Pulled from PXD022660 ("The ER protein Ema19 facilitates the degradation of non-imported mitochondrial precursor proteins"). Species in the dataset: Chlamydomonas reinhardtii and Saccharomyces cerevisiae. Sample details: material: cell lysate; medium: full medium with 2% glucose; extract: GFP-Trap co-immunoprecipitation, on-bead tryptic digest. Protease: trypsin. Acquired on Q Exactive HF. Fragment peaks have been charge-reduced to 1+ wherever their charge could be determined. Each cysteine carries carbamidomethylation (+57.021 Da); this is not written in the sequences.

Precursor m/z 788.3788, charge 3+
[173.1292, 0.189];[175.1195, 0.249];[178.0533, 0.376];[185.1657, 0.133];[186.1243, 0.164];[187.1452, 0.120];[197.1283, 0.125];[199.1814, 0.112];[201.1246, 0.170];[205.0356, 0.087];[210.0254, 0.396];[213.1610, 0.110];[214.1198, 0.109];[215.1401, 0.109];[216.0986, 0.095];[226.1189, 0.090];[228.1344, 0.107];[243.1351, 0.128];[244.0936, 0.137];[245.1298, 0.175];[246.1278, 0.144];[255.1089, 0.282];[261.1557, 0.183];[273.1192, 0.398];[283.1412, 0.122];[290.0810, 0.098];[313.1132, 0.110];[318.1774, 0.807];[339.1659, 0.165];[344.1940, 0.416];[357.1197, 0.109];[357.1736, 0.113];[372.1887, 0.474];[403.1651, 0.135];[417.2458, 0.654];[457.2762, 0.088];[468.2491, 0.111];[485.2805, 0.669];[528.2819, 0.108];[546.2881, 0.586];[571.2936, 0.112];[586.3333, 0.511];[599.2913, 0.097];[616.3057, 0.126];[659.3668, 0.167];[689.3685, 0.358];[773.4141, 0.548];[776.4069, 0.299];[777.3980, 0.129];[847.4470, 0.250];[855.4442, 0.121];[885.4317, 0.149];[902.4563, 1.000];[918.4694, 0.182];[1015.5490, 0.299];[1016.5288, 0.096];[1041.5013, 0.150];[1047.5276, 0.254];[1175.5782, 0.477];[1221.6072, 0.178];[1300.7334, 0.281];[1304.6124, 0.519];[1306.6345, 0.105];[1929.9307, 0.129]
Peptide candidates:
  GTNVLMADGSIECIENIEVGNK (confidence 99%)
Modified residues: only the fixed ones | Formula: C97H163N27O37S2 | Theoretical neutral mass: 2362.1145 Da | Precursor error: +0.0 ppm | Matched intensity: 61% | Cleavages seen: 13 of 21 | From protein: V-type proton ATPase catalytic subunit A (VMA1, P17255) | Protein positions: 288-309 | Taxon: Saccharomyces cerevisiae | Observed mass: 2362.115 Da | Order not fixed by the main ion series: G1-N3, L5-M6, A7-I11, N21-K22
Interpreted peaks:
- internal SI-CO, 173.13
- internal VL-CO, 185.17
- internal NV-CO, 186.12
- internal SI, 201.12
- internal VL, 213.16
- internal NV, 214.12
- internal IE-CO, 215.14
- internal TN, 216.10
- internal NI, 228.13
- internal IE, 243.14
- internal EN, 244.09
- internal LM, 245.13
- b(3)-H2O, 255.11
- y(2), 261.16
- b(3), 273.12
- internal EC, 290.08
- y(3), 318.18
- a(4), 344.19
- b(4), 372.19
- internal IEC, 403.17
- y(4), 417.25
- b(5)-NH3, 468.25
- y(5)-H2O, 528.28
- y(5), 546.29
- b(6)-NH3, 599.29
- b(6), 616.31
- y(6), 659.37
- y(7), 773.41
- y(8)-NH3, 885.43
- y(8), 902.46
- y(9), 1015.55
- b(11)-H2O, 1041.50
- y(10), 1175.58
- y(11), 1304.61